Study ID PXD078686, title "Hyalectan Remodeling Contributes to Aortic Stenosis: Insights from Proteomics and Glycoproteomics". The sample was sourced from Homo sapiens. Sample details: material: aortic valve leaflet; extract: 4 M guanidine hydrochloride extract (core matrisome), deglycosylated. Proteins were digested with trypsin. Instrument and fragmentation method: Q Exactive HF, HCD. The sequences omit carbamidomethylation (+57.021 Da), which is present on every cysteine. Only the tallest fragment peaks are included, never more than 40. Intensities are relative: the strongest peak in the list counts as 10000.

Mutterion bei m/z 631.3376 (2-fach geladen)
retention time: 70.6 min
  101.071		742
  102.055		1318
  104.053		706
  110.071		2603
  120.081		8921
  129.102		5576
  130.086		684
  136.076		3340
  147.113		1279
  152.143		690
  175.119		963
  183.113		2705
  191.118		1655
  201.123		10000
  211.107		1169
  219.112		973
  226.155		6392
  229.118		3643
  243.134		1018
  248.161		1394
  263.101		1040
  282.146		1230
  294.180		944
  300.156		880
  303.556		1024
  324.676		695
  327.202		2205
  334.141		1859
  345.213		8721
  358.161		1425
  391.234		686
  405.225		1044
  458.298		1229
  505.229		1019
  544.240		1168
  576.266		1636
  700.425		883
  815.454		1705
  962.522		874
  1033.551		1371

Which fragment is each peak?
248.161 y2; 345.213 y3; 458.298 y4; 700.425 y6; 815.454 y7; 962.522 y8; 1033.551 y9; 229.118 b2; 300.156 b3; 327.202 y3-H2O; 211.107 b2-H2O; 282.146 b3-H2O; 544.240 b5-H2O; 102.055 a1; 201.123 a2; 191.118 internal-AF-CO; 219.112 internal-AF; 226.155 internal-PK; 243.134 internal-LE; 263.101 internal-FD; 334.141 internal-AFD; 358.161 internal-DLE; 505.229 internal-FDLE; 120.081 imm(F)

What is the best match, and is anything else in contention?
EVAFDLEIPKT (99%)

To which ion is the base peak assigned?
The signal at m/z 201.123 corresponds to a2, namely the first 2 residues (EV), charge 1+, minus CO.

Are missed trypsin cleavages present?
The count is 1, after K10.

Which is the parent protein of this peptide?
Inter-alpha-trypsin inhibitor heavy chain H1 (ITIH1, P19827), residues 84 to 94.